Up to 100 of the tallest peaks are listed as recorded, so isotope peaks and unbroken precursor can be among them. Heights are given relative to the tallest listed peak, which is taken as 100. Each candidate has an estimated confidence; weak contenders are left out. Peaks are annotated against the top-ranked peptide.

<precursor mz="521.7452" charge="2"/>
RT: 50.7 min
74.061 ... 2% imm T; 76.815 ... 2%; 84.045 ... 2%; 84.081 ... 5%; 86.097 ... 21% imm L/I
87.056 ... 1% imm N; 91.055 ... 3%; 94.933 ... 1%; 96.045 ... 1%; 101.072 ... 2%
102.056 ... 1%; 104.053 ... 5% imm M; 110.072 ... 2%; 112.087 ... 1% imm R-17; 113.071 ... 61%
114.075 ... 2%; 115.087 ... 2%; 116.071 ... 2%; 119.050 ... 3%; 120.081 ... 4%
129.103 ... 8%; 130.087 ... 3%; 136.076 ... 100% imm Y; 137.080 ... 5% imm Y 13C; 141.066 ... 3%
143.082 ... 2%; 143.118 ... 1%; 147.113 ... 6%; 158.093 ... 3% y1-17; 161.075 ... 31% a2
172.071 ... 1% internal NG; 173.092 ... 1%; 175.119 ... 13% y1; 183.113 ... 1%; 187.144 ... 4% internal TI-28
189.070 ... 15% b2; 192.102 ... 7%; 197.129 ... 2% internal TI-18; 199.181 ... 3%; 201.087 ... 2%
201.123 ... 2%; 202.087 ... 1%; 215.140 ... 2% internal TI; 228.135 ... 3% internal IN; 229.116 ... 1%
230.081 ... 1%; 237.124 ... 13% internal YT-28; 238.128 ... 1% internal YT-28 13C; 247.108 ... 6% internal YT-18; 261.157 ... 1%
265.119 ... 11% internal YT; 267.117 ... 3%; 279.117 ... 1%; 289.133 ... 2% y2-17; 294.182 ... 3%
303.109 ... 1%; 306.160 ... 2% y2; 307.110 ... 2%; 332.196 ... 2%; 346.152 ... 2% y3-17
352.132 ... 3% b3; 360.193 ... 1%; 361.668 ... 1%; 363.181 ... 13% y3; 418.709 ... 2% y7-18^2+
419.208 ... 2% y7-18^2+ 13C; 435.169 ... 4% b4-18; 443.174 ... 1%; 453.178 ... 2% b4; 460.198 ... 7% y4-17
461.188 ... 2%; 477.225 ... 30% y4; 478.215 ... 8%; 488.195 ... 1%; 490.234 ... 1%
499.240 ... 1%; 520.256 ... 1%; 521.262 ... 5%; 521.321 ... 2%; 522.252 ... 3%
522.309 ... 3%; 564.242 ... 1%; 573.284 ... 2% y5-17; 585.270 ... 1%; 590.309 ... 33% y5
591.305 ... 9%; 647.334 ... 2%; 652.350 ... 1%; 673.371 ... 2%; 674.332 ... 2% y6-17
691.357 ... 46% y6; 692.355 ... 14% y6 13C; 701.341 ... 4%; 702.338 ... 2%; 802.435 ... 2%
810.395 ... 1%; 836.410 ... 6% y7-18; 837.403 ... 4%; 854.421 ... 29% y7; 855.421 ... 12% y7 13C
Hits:
#1 GMYTINGMR (0.99)
PTMs: none
Monoisotopic mass: 1041.4736 Da
Precursor mass error: +2.2 ppm
Intensity explained: 69%
Protein match: OmpA-related protein (PBR_2166, D8DWT8)
Organism: Segatella baroniae
Precursor neutral mass: 1041.476 Da

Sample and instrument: Taxonomy: Segatella baroniae B14. Recorded for this sample: strain: B14; material: cells; medium: M2-B. Digested with trypsin. Instrument = Q Exactive HF; fragmentation = HCD.